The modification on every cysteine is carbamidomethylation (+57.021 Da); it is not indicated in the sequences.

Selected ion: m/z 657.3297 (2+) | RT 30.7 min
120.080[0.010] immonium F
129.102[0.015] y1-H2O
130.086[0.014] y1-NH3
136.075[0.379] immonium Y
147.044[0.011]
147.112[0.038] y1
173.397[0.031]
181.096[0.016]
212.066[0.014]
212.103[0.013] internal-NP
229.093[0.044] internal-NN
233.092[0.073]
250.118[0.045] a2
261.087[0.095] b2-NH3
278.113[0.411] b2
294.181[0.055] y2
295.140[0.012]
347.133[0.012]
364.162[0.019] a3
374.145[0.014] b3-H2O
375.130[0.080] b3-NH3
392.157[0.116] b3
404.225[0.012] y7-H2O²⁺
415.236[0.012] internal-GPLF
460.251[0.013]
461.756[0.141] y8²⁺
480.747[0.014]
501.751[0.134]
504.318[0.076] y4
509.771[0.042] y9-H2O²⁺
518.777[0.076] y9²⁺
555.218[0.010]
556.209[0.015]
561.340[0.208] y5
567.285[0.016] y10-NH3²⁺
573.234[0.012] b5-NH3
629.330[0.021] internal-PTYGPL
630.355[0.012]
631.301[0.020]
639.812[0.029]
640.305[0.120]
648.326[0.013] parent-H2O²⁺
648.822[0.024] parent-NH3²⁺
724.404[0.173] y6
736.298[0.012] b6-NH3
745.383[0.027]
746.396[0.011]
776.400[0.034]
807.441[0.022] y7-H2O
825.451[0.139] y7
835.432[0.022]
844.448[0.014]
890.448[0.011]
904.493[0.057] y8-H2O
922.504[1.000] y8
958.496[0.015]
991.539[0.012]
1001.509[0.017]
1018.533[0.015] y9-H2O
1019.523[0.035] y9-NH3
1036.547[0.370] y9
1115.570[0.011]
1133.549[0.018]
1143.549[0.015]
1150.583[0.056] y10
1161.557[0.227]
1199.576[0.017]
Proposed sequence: YNNPTYGPLFK
Match probability: 0.99
Modified residues: none; Formula: C63H88N14O17; Calculated mass: 1312.6452 Da; Precursor error: -0.3 ppm; Source protein: Periplasmic oligopeptide-binding protein (oppA, A0A0D8FXN5); Protein positions: 357-367; Observed mass: 1312.645 Da; Order not shown by the fragments: P8-L9

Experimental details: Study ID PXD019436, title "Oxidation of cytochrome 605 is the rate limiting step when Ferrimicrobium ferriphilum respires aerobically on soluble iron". This sample is of Ferrimicrobium acidiphilum DSM 19497 origin. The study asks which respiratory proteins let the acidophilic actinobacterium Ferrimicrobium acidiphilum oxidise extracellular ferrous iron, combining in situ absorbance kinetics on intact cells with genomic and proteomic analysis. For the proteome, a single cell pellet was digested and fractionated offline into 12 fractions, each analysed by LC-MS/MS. Conditions of this sample: run type: fraction series; strain: DSM 19497; material: cells; fraction: basic reverse phase fraction 10. Protease for the digest: trypsin. Instrument: Orbitrap Fusion (fragmentation by HCD).